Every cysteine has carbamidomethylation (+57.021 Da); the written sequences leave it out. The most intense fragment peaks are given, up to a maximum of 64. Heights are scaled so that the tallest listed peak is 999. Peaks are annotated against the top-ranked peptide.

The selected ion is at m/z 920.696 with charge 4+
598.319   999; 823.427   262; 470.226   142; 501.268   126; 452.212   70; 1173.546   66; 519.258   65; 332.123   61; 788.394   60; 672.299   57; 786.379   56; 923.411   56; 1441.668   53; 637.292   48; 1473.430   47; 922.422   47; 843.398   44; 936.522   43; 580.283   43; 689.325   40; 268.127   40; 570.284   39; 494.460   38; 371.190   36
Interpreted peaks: 268.127: internal GPP[Oxidation], 452.212: internal PPQE, 501.268: y4, 519.258: internal PP[Oxidation]GPPG, 580.283: b7-H2O, 598.319: y5, 637.292: b8-H2O, 823.427: y7, 922.422: b11, 936.522: y8, 1173.546: b14
Peptide call: TGDAGPVGPP[Oxidation]GPPGPP[Oxidation]GPPGPPSAGFDFSFLPQPPQEK - doubtful; or TGDAGPVGPP[Oxidation]GPPGPPGPP[Oxidation]GPPSAGFDFSFLPQPPQEK - doubtful
Same sequence; the site is what is uncertain.
Measured neutral mass: 3678.755 Da

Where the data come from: Sampled organism(s): Homo sapiens. Sample conditions: material: skin, inner arm (sun-protected); extract: insoluble ECM fraction (CNBr digest). Proteins were proteolysed with trypsin. The measurements were made on LTQ Orbitrap Velos.